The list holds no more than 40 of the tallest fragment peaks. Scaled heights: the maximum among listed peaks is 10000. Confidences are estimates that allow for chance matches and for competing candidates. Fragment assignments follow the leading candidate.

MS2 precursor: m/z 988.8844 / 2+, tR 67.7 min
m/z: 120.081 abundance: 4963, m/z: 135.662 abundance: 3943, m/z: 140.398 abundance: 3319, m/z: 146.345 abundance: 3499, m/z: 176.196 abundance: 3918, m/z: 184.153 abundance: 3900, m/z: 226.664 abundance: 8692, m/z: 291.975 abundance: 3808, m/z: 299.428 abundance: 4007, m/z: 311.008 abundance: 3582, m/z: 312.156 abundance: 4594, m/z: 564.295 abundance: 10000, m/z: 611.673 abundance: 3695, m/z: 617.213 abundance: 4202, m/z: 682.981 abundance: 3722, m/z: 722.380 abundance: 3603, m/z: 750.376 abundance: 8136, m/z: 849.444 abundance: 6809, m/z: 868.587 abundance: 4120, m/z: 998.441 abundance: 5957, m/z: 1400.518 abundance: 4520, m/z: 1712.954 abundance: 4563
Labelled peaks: b3 at 564.295; a4 at 722.380; b4 at 750.376; b5 at 849.444; b6 at 998.441
Call: [+304.2071]-SGDWVC[+45.9877]PNPSC[+45.9877]GNMN
Estimated confidence: high
Monoisotopic mass: 1975.7680 Da; Precursor error: -6.9 ppm; Intensity explained: 32%; Bonds covered: 4 of 14; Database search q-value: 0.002; From protein: TATA-binding protein-associated factor 2N (TAF15, Q92804); Position in protein: 355-369; Protein's organism: Homo sapiens; Peptide ends: one end was not made by the enzyme; Order not shown by the fragments: S1-D3, P7-N15

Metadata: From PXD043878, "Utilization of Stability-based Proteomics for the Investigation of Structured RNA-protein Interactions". The sample under study is from Homo sapiens. Recorded for this sample: strain: LNCaP; material: nuclear lysate. The proteins had been digested by trypsin. Instrument used: Orbitrap Exploris 480. Fragmentation used: HCD.